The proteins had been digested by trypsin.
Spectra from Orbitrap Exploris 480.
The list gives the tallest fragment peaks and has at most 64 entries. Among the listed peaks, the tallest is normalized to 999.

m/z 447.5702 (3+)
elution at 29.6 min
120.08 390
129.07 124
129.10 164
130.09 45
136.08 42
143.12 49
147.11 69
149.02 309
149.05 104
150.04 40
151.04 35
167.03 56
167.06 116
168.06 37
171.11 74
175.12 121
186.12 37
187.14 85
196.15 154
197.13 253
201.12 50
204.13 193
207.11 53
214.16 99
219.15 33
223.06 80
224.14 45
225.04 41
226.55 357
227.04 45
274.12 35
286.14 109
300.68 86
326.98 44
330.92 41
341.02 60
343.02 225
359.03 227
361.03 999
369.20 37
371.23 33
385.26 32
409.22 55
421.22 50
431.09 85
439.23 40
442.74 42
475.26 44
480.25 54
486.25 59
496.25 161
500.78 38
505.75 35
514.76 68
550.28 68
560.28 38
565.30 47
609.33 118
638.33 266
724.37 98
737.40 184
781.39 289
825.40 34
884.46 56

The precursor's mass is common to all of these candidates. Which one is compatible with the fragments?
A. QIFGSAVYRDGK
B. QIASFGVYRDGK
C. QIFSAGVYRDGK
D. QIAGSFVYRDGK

D: QIAGSFVYRDGK. The b and y ion matches total 7 for A, 8 for B, 7 for C and 11 for D.

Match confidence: confident
Explained peaks: y1 147.11, y2 204.13, y4 475.26, y5 638.33, y6 737.40, y6(2+) 369.20, y7 884.46, y7(2+) 442.74, y8(2+) 486.25, y9(2+) 514.76, y10(2+) 550.28, y1-H2O 129.10, y1-NH3 130.09, y2-H2O 186.12, y9-H2O(2+) 505.75, b2-H2O 224.14, b5-H2O 439.23, b10-H2O(2+) 560.28, a2 214.16, imm F 120.08, imm Y 136.08
Probably co-isolated: LGDISYAR (2+), giving b2 171.11, y1 175.12, b3 286.14, y3 409.22, y4 496.25, y5 609.33, y6 724.37, y7 781.39